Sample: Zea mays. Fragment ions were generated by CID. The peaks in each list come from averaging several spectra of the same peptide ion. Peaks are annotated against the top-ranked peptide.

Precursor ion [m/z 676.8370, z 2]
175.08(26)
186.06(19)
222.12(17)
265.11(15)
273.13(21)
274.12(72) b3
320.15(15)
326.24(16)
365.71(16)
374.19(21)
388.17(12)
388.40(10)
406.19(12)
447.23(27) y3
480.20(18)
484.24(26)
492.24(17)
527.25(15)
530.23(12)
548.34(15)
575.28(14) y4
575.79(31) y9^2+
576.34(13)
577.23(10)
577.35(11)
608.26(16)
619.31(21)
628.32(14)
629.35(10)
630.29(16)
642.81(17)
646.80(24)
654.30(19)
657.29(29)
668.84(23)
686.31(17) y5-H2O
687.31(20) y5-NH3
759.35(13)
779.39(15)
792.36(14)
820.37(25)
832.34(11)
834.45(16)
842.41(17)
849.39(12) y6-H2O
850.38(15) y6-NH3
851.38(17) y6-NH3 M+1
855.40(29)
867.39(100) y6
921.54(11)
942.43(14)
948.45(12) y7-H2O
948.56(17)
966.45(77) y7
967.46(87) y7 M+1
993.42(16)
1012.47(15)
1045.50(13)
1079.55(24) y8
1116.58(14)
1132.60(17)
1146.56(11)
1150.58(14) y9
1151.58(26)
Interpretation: AMAIVYEQHYK (confidence 0.99)
Modifications: none; Calculated mass: 1351.6595 Da; Intensity explained: 40%